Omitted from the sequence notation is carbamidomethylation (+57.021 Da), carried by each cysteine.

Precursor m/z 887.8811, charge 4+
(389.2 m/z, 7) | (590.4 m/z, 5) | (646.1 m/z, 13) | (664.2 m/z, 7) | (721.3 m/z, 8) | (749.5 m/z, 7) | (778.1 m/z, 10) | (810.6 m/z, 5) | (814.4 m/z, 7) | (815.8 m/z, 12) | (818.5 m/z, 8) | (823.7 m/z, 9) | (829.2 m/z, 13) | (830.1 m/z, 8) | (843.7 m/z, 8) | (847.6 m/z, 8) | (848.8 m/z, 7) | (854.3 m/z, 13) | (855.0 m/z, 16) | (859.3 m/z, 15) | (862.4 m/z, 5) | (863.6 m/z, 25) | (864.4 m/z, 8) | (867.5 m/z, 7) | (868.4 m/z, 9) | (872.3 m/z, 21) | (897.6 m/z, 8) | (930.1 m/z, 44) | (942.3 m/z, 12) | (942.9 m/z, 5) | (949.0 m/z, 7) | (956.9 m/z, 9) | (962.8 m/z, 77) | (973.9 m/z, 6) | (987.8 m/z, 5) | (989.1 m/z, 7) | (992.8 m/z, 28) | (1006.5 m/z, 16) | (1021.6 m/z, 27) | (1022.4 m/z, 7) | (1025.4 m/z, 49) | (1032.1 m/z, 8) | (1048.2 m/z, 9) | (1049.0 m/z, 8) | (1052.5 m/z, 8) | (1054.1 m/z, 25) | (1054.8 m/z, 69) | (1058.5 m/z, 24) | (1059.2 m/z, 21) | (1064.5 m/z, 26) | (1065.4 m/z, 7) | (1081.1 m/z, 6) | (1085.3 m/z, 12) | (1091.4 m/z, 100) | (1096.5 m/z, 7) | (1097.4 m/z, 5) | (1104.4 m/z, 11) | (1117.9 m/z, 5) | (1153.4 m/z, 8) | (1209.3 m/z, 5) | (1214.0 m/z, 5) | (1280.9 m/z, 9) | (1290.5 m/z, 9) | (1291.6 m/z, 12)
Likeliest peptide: M[Oxidation]LQSGMPLDDRPEGQRS[Phospho]PS[Phospho]PEPVYDNMGIR
Confidence in the match: about even
Runners-up: MLQSGM[Oxidation]PLDDRPEGQRS[Phospho]PS[Phospho]PEPVYDNMGIR - less likely
Measured neutral mass: 3547.495 Da
Peak assignments under the best match:
m/z 389.2: b3
m/z 590.4: y5
m/z 646.1: y11^2+ or b6-18
m/z 664.2: b6
m/z 778.1: y13^2+
m/z 815.8: y20^3+
m/z 854.3: y21^3+
m/z 863.6: precursor-98^4+
m/z 868.4: y7
m/z 930.1: y23^3+ or y24-98^3+
m/z 949.0: b17-98^2+
m/z 962.8: y24^3+
m/z 989.1: b17-18^2+
m/z 1025.4: y26^3+ or b26^3+
m/z 1032.1: y17^2+
m/z 1064.5: y9
m/z 1065.4: y9 isotope
m/z 1081.1: b19-98^2+
m/z 1104.4: b10
m/z 1214.0: y20-18^2+
m/z 1280.9: y21^2+
m/z 1290.5: y11
m/z 1291.6: b22^2+

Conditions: Species: Arabidopsis thaliana. Sample details: material: guard cell protoplasts; extract: phosphopeptides (HAMMOC enrichment). The sample was digested using trypsin. Spectra from LTQ Orbitrap. MS2 resolution: low (0.5 m/z tolerance).